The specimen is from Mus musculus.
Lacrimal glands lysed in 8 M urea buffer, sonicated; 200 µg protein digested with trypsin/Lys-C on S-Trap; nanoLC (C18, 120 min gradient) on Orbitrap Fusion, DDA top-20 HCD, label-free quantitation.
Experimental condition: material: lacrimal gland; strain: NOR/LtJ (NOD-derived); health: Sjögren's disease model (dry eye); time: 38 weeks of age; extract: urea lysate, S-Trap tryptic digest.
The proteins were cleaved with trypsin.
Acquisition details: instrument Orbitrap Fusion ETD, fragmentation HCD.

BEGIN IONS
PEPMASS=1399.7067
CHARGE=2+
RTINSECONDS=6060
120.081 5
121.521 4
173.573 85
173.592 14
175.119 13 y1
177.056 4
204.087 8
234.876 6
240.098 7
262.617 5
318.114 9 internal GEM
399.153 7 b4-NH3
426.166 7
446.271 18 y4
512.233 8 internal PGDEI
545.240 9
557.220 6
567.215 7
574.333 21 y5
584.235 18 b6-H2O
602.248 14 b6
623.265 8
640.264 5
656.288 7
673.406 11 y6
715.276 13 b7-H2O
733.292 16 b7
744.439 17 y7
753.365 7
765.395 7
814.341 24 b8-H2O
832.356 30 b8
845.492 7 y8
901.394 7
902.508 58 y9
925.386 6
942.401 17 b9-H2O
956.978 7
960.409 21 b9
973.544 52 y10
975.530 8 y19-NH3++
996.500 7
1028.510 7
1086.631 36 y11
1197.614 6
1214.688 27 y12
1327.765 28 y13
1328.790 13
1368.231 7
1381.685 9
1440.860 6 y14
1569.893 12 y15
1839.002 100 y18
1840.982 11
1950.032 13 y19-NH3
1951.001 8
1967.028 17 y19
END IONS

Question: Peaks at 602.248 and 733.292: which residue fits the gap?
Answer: A difference of 131.044 is observed; it matches methionine (M), residue mass 131.040.

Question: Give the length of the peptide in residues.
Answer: The peptide is 27 residues long.

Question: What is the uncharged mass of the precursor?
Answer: Computed: 2797.399 Da. Method: (m/z − 1.00728) × 2.

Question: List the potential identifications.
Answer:
* GTEQGEMVQPGDEILQLAGTAVQGLTR, probability 0.99

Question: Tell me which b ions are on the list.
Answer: b6, b7, b8 and b9.

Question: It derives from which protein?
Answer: Pro-interleukin-16 (Il16, O54824), residues 1261 to 1287.

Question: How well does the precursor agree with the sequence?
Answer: The m/z calculates to 1399.7031, so the error is +2.6 ppm.

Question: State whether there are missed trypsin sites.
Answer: There are none.